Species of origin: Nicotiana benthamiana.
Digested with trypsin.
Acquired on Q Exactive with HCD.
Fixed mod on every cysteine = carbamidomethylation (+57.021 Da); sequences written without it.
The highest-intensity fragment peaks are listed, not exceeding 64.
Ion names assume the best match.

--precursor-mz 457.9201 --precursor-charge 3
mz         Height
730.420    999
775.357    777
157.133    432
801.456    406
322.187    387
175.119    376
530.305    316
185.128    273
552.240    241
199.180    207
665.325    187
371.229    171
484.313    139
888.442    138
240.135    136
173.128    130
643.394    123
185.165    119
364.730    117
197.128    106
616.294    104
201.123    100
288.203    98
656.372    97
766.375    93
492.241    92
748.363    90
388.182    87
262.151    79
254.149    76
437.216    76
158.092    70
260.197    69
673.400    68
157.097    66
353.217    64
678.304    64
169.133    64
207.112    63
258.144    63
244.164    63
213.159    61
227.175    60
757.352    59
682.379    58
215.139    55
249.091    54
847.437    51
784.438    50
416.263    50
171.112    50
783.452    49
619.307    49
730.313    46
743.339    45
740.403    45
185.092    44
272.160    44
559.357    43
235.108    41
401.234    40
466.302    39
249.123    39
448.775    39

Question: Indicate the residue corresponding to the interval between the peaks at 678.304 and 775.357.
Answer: Peak-to-peak difference 97.053; matches proline (P), residue mass 97.053.

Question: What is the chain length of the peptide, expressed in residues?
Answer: Peptide length = 12 residues.

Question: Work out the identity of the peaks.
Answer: y1-NH3 158.09; y1 175.12; a2 199.18; b2 227.18; y2 262.15; LEK-H2O internal 353.22; LEK internal 371.23; y7^2+ 388.18; b4-H2O 466.30; b4 484.31; y4 492.24; y6 678.30; y7-H2O 757.35; y7 775.36; y8 888.44

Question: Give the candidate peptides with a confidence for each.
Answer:
- ILEKLPGETESR (0.99)

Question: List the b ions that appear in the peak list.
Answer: b2 and b4.

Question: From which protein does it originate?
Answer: Vesicle-associated membrane protein 714 isoform X1 (LOC104237012, A0A1U7XR09, Nicotiana sylvestris), residues 32 to 43; number of other genes with the same peptide: 2.